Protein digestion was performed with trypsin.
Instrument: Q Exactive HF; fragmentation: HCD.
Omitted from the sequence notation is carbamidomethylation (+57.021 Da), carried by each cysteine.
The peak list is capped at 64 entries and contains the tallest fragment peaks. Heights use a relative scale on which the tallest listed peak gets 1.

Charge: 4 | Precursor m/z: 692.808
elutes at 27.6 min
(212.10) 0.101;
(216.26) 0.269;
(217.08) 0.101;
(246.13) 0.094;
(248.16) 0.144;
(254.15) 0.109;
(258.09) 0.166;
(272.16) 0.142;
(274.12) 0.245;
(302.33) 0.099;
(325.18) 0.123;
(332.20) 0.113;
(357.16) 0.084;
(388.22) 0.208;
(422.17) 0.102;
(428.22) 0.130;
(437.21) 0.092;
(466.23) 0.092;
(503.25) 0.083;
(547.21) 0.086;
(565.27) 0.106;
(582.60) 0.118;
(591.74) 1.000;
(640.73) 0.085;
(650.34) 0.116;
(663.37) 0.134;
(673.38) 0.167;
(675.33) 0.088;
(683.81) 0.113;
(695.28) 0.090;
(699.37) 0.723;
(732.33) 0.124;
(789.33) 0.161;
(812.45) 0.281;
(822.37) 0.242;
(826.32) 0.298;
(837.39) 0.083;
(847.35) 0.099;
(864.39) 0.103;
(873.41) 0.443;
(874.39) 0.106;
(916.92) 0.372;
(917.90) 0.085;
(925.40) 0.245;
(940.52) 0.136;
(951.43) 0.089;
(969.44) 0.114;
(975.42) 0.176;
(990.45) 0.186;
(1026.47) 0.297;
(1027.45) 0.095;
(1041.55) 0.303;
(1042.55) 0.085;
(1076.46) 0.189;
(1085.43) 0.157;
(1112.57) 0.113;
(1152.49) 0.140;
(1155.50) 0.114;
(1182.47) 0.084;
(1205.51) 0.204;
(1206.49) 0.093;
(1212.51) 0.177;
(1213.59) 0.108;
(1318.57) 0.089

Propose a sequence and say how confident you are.
ICSADNQFSPSDKIETGADEHSMTK (prob. 99%)

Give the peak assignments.
246.13 → a2
248.16 → y2
274.12 → b2
428.22 → internal-PSDK
466.23 → y4
547.21 → b5
582.60 → y16^3
732.33 → y6
789.33 → b7
847.35 → y7
864.39 → y16-18^2
873.41 → y16^2
916.92 → y17^2
975.42 → y9
990.45 → y18^2
1076.46 → y10
1205.51 → y11
1318.57 → y12

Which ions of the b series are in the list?
b2, b5 and b7.

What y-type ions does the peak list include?
y2, y4, y6, y7, y9, y10, y11, y12, y16, y17 and y18.

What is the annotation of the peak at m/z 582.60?
It is y16^3 at m/z 582.60: the last 16 residues (PSDKIETGADEHSMTK), charge 3+.